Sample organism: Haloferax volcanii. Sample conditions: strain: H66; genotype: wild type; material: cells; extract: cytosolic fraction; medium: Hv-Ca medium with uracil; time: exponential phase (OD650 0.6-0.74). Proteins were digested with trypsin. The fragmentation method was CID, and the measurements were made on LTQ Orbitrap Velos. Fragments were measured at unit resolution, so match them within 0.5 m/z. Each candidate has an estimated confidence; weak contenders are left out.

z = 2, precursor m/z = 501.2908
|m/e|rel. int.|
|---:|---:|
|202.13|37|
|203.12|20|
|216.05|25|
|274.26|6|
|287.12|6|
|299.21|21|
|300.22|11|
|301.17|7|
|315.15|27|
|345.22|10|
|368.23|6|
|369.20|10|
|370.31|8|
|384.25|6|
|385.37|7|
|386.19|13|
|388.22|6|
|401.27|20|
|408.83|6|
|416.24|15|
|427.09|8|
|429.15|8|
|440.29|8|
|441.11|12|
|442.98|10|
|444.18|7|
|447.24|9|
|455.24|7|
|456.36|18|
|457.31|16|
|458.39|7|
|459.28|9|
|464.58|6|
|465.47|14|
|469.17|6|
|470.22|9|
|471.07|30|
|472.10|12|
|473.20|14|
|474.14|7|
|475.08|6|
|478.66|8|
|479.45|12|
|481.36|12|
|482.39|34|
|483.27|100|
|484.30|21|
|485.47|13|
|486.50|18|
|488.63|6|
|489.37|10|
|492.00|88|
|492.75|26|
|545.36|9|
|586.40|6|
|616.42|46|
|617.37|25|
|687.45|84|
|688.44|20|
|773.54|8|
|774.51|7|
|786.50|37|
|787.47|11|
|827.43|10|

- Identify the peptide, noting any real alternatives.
  TNVALSAAVR - 0.99

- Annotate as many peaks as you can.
  m/z 216.05: b2
m/z 274.26: y2
m/z 287.12: a3
m/z 315.15: b3
m/z 345.22: y3
m/z 368.23: b4-18
m/z 369.20: b4-17
m/z 386.19: b4
m/z 416.24: y4
m/z 481.36: b5-18
m/z 492.00: p-18^2
m/z 586.40: b6
m/z 616.42: y6
m/z 617.37: y6 13C
m/z 687.45: y7
m/z 688.44: y7 13C
m/z 786.50: y8
m/z 787.47: y8 13C
m/z 827.43: b9

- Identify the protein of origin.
  DNA repair and recombination protein RadB (radB, A0A6C0UUY7), residues 37 to 46.